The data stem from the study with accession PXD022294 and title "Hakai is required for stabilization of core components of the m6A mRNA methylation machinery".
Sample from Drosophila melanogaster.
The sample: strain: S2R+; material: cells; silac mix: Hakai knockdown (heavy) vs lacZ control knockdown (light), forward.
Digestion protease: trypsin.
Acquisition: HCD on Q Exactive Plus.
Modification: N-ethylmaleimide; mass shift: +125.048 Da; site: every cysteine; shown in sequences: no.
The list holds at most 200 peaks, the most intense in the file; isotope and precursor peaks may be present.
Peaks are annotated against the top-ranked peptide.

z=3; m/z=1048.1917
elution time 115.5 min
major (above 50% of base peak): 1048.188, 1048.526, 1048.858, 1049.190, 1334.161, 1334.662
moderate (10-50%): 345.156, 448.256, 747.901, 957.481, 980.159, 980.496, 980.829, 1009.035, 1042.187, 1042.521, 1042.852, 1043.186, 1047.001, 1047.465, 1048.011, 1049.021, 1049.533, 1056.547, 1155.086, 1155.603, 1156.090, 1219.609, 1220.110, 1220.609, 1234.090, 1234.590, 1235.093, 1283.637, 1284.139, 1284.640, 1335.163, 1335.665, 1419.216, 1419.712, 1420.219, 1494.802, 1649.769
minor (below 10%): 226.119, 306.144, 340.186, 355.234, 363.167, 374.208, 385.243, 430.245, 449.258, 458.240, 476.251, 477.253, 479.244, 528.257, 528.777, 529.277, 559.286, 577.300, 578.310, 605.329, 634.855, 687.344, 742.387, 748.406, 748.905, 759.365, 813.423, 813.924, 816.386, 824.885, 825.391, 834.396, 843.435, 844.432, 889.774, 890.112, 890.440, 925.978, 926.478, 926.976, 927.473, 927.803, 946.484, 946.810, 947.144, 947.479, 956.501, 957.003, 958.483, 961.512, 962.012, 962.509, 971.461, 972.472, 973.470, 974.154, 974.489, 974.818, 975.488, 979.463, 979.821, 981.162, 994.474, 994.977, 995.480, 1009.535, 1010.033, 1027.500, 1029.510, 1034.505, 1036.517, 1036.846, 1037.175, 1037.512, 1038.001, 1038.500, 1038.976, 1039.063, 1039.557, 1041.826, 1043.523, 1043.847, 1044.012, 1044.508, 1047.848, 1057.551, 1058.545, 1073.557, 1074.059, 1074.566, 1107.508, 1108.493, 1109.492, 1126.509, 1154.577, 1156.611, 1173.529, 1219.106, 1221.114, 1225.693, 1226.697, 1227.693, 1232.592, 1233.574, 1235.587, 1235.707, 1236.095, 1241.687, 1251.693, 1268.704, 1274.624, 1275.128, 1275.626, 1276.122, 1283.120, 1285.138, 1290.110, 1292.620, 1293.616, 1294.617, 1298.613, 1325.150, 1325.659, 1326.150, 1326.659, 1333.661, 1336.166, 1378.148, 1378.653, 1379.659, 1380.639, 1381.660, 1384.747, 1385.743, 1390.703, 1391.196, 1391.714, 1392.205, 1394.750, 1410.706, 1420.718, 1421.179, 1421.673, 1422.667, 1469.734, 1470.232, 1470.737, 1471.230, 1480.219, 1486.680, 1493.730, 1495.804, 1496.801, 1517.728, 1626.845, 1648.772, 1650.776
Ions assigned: 385.243 -> y3 +TVR(+10) | 605.329 -> y5 +GY | 742.387 -> y6 +H | 843.435 -> y7 +T | 957.481 -> y8 +N | 479.244 -> y8^2 | 1056.547 -> y9 +V | 528.777 -> y9^2 | 578.310 -> y10^2 +V | 1268.704 -> y11 +L | 634.855 -> y11^2 | 1494.802 -> y13 +PE | 747.901 -> y13^2 | 813.423 -> y14^2 +M | 925.978 -> y16^2 +PQ | 1009.035 -> y17^2 +R(+10) | 1073.557 -> y18^2 +E | 1155.086 -> y19^2 +Y | 1219.609 -> y20^2 +E | 1283.637 -> y21^2 +Q | 1334.161 -> y22^2 +T | 1390.703 -> y23^2 +I | 1419.216 -> y24^2 +G | 946.484 -> y24^3 | 1469.734 -> y25^2 +T | 980.159 -> y25^3 | 306.144 -> b3 +GFT | 363.167 -> b4 +G | 476.251 -> b5 +I | 577.300 -> b6 +T | 834.396 -> b8 +QE | 1126.509 -> b10 +YE | 1292.620 -> b11 +R(+10) | 1517.728 -> b13 +PQ | 759.365 -> b13^2 | 1648.772 -> b14 +M | 824.885 -> b14^2 | 994.474 -> b17^2 +PEL | 1325.150 -> y22-18^2 | 1325.659 -> y22-17^2 | 1410.706 -> y24-17^2 | 345.156 -> b4-18 | 458.240 -> b5-18 | 559.286 -> b6-18 | 687.344 -> b7-18 | 816.386 -> b8-18 | 979.463 -> b9-18 | 1108.493 -> b10-18 | 1421.179 -> b25-18^2 | 448.256 -> a5 | 1042.187 -> parent-18^3 | 1048.188 -> parent^3 | 226.119 -> internal PQ | 340.186 -> internal PEL | 449.258 -> a5+i | 477.253 -> b5+i | 529.277 -> y9^2+i | 748.406 -> y13^2+i | 748.905 -> y13^2+2i | 813.924 -> y14^2+i | 825.391 -> b14^2+i | 844.432 -> y7+i | 926.478 -> y16^2+i | 926.976 -> y16^2+2i | 927.473 -> y16^2+3i | 946.810 -> y24^3+i | 947.144 -> y24^3+2i | 947.479 -> y24^3+3i | 958.483 -> y8+i | 980.496 -> y25^3+i | 980.829 -> y25^3+2i | 981.162 -> y25^3+3i | 994.977 -> b17^2+i | 995.480 -> b17^2+2i | 1009.535 -> y17^2+i | 1010.033 -> y17^2+2i | 1042.521 -> parent-18^3+i | 1042.852 -> parent-18^3+2i | 1043.186 -> parent-18^3+3i | 1048.526 -> parent^3+i | 1048.858 -> parent^3+2i | 1049.190 -> parent^3+3i | 1057.551 -> y9+i | 1074.059 -> y18^2+i | 1074.566 -> y18^2+2i | 1109.492 -> b10-18+i | 1220.110 -> y20^2+i | 1220.609 -> y20^2+2i | 1221.114 -> y20^2+3i | 1284.139 -> y21^2+i | 1284.640 -> y21^2+2i | 1285.138 -> y21^2+3i | 1293.616 -> b11+i | 1294.617 -> b11+2i | 1326.150 -> y22-17^2+i | 1326.659 -> y22-17^2+2i | 1334.662 -> y22^2+i | 1335.163 -> y22^2+2i | 1335.665 -> y22^2+3i | 1391.196 -> y23^2+i | 1419.712 -> y24^2+i | 1420.219 -> y24^2+2i | 1420.718 -> y24^2+3i | 1421.673 -> b25-18^2+i | 1470.232 -> y25^2+i | 1470.737 -> y25^2+2i | 1471.230 -> y25^2+3i | 1495.804 -> y13+i | 1496.801 -> y13+2i | 1649.769 -> b14+i | 1650.776 -> b14+2i
Possible peptides: {"GFTGITQEYER(+10)PQMPELVVNTHGYTVR(+10)": "99%"}
Order not fixed by the main ion series: G1-F2, P12-Q13, P15-E16, G23-Y24, T25-R27